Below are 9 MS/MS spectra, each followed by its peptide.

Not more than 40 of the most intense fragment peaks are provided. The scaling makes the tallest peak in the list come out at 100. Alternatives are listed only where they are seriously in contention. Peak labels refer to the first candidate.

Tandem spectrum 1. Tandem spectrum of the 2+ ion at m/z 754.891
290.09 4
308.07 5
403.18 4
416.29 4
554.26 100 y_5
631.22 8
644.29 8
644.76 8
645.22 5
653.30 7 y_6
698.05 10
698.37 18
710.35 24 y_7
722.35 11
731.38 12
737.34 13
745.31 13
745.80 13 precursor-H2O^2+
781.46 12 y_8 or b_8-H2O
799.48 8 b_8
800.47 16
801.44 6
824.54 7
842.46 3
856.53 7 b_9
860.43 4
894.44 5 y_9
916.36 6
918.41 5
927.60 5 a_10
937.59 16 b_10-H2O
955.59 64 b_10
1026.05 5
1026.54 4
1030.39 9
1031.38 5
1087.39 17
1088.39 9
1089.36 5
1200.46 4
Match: MAVLSLLAGVPGHED (90%)
Chemical formula: C66H109N17O21S; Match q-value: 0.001; Source protein: Aspartate carbamoyltransferase (pyrB, A0A1E7YLK5)

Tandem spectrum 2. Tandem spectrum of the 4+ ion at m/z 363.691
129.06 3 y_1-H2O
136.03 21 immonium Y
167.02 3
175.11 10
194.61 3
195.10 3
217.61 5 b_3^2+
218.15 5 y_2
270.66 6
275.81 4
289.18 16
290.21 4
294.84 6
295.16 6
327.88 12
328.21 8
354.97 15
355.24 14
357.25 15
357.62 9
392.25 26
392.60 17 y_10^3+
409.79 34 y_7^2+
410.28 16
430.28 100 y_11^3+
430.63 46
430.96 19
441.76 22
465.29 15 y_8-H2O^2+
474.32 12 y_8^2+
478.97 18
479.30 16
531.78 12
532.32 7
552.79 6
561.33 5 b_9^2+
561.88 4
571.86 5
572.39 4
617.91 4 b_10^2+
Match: YNRAEMREAIAK (99%)
Chemical formula: C61H102N20O19S; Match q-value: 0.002; Source protein: Phosphoribulokinase (BAE27_08340, A0A1E7YM60)

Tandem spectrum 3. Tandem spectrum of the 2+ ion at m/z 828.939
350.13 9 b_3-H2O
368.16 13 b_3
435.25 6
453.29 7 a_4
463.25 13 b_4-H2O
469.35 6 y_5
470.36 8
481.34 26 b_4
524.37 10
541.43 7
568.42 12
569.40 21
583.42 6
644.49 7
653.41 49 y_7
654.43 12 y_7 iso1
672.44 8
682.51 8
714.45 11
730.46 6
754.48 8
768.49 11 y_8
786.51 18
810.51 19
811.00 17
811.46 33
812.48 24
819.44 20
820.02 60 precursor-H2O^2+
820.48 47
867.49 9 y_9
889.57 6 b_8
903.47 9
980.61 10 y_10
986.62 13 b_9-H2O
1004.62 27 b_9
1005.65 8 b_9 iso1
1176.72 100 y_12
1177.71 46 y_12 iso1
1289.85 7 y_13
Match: ETHLPVIVDPSHAGGK (90%)
Chemical formula: C73H117N21O23; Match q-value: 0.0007; Source protein: 3-deoxy-7-phosphoheptulonate synthase (BAE27_06605, A0A1E7YZJ6)

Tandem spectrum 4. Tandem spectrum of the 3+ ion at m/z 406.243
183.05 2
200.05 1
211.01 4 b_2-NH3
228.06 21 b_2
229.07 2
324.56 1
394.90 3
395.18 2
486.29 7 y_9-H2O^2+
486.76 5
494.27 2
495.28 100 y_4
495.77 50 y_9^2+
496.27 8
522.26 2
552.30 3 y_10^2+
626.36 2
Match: LNPGVKLPNHK (90%)
Chemical formula: C55H93N17O14; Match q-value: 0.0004; Source protein: Phosphate-binding protein PstS (BAE27_10160, A0A1E7YL86)

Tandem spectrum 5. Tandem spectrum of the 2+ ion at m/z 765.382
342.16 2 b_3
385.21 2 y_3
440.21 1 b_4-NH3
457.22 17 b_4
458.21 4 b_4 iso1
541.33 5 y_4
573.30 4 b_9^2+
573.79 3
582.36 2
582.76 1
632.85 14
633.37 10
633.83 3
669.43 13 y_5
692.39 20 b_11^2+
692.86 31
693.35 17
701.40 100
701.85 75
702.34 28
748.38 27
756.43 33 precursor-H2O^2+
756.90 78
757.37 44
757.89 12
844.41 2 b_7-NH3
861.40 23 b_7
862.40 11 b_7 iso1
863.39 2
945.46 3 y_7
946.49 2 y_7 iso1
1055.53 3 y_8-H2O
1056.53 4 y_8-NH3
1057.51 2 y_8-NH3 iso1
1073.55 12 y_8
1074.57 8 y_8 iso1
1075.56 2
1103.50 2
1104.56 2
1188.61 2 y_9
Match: NARDQFEQRTHK (99%)
Chemical formula: C63H100N24O21; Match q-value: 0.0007; Source protein: Small ribosomal subunit protein uS10 (rpsJ, A0A1E7YQP5)

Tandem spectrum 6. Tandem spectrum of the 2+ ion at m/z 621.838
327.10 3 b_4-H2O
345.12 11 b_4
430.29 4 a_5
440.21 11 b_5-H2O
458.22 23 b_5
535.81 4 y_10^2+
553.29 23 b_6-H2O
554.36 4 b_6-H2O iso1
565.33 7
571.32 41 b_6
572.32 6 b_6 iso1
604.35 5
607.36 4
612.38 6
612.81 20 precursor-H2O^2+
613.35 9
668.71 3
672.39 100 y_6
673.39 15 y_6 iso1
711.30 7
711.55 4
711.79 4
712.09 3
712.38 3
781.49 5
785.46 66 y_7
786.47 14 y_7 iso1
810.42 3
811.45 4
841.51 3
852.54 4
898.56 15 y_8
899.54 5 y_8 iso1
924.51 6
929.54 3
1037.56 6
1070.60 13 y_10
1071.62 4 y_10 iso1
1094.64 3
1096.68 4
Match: TAGDILPETVAR (99%)
Chemical formula: C53H91N15O19; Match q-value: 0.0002; Source protein: 4-hydroxy-tetrahydrodipicolinate synthase (dapA, A0A1E7YVX1)

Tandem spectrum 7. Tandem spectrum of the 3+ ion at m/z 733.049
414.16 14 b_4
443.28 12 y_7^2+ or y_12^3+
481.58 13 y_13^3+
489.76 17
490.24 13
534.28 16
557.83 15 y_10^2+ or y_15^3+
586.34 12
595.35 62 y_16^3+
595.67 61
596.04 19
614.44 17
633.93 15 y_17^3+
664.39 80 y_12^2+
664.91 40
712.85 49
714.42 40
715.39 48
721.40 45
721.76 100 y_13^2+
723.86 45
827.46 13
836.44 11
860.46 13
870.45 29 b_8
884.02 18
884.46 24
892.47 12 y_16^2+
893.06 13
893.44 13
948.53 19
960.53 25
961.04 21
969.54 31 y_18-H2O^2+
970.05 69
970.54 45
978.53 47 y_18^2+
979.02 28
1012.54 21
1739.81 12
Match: LQGDLLDDGRGTALSPEQRR (90%)
Chemical formula: C90H153N31O33; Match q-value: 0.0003

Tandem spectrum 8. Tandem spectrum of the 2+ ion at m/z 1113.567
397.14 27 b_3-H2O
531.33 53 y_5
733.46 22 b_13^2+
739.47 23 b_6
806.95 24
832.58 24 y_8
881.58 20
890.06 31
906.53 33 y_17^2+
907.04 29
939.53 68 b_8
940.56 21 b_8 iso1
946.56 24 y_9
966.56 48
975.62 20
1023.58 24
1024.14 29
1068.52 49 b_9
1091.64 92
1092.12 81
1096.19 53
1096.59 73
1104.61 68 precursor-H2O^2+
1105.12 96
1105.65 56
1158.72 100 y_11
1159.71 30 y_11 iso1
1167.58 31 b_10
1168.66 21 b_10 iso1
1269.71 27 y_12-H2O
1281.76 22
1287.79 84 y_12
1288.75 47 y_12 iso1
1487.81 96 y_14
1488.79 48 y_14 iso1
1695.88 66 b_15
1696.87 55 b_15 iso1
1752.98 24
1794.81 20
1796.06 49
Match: YNHPARAEEVLNATETLAAR (90%)
Chemical formula: C95H152N30O32; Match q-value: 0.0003

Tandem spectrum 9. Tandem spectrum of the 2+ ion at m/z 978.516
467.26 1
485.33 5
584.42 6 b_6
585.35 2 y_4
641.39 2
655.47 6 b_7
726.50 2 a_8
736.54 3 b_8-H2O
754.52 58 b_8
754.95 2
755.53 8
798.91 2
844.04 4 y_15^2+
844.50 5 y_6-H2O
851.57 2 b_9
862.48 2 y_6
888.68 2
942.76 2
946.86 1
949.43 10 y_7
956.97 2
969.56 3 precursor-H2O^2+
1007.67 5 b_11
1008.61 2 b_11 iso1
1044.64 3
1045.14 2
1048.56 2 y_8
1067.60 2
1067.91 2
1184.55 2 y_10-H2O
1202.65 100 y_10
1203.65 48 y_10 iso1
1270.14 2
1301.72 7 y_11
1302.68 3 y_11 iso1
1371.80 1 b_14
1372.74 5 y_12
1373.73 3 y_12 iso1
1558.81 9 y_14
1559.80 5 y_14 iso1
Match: LGVKGEAVPGVSYNFQYK (99%)
Chemical formula: C91H138N22O26; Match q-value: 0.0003; Source protein: Porin (BAE27_08655, A0A1E7YM41)

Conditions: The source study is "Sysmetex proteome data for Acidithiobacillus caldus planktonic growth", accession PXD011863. In terms of species, the sample is from Acidithiobacillus caldus. Proteins were cut into peptides with trypsin. Instrument = LTQ Orbitrap Elite. Low-resolution MS/MS; allow 0.5 m/z on fragment masses.